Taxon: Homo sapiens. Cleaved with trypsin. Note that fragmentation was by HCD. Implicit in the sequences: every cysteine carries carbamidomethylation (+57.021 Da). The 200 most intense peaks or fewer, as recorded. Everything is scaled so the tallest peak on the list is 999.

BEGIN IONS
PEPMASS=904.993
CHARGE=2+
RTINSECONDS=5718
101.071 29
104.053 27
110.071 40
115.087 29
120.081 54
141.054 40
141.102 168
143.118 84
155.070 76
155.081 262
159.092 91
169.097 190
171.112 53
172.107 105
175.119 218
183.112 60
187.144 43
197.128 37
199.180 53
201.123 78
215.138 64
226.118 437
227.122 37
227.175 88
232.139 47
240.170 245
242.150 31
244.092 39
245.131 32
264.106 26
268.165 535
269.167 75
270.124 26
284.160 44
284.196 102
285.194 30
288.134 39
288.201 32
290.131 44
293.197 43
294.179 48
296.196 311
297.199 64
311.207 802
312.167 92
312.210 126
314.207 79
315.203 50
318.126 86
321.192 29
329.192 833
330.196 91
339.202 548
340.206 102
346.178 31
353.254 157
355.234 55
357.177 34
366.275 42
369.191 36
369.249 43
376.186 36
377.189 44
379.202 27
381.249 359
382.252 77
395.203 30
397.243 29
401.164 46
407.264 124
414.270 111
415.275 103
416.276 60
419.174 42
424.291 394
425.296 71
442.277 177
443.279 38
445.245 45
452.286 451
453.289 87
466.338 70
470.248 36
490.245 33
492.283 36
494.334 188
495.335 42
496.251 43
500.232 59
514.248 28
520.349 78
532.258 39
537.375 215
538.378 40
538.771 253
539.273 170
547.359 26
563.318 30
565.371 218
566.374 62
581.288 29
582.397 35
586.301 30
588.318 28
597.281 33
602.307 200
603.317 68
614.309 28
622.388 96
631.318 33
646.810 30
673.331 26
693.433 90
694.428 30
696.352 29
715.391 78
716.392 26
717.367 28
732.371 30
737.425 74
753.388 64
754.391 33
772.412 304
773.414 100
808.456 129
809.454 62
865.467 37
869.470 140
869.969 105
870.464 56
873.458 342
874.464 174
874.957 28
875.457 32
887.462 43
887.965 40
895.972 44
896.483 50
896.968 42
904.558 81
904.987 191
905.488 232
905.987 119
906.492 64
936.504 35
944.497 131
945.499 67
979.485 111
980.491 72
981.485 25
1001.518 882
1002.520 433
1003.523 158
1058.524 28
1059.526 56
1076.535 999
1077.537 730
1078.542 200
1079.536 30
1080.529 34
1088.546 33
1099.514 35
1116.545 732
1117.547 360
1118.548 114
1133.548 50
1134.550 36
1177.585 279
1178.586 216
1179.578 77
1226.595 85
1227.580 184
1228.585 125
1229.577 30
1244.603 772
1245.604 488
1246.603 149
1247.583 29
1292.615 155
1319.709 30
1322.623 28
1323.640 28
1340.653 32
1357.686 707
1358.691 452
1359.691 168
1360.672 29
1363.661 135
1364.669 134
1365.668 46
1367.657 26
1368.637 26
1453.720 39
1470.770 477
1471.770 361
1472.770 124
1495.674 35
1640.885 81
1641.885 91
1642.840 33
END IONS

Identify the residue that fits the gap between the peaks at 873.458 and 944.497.
The match is alanine (A): gap 71.039, residue mass 71.037.

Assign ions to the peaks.
ion	m/z
y(10)	1001.518
y(3)	329.192
a(4)	311.207
y(12)	1244.603
y(11)	1116.545
y(13)	1357.686
b(4)	339.202
internal-PGI	268.165
y(12)+i	1245.604
y(14)	1470.770
y(13)+i	1358.691
b(5)	452.286
b(3)	226.118
y(10)+i	1002.520
a(5)	424.291
y(14)+i	1471.770
y(11)+i	1117.547
internal-PGIL	381.249
y(8)	873.458
y(7)	772.412
internal-PG	155.081
p^2+i	905.488
y(1)	175.119
b(6)	565.371
a(6)	537.375
y(5)	602.307
p^2	904.987
b(2)	169.097
internal-PGILL	494.334
y(12)-NH3	1227.580
y(4)	442.277
y(8)+i	874.464
a(2)	141.102
y(13)+2i	1359.691
y(10)+2i	1003.523
y(12)+2i	1246.603
y(17)^2	869.470
y(9)	944.497
b(8)	808.456
a(4)+i	312.210
y(12)-NH3+i	1228.585
y(14)+2i	1472.770
p^2+2i	905.987
y(11)+2i	1118.548
y(17)^2+i	869.969
internal-GIL	284.196
b(4)+i	340.206
y(7)+i	773.414
internal-PGILLQ	622.388
y(3)-NH3	312.167
y(3)+i	330.196
y(16)+i	1641.885
b(7)	693.433
internal-IL	227.175
b(5)+i	453.289
y(12)-H2O	1226.595
internal-GI-CO	143.118
y(16)	1640.885
y(6)	715.391
internal-PGIL+i	382.252
internal-PGI+i	269.167
a(5)+i	425.296
y(9)+i	945.499
p^2+3i	906.492
b(6)+i	566.374
b(8)+i	809.454
y(17)^2+2i	870.464
internal-LLQ	355.234
internal-GI	171.112
internal-IL-CO	199.180
y(2)	232.139
internal-PGILL+i	495.335
a(6)+i	538.378
internal-QD	244.092
y(4)+i	443.279
b(3)+i	227.122
y(11)-NH3	1099.514
b(10)	936.504
internal-LQD	357.177
y(13)-NH3	1340.653
internal-LQ	242.150
b(4)-H2O	321.192
imm(Q)	101.071
y(6)+i	716.392
b(6)-H2O	547.359

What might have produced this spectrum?
1. APGILLQDGATGLCLPGR	99%

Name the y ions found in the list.
y1, y2, y3, y4, y5, y6, y7, y8, y9, y10, y11, y12, y13, y14, y16 and y17.

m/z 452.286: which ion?
Peak at m/z 452.286, assigned b(5): the first 5 residues (APGIL), charge 1+.

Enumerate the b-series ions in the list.
b2, b3, b4, b5, b6, b7, b8 and b10.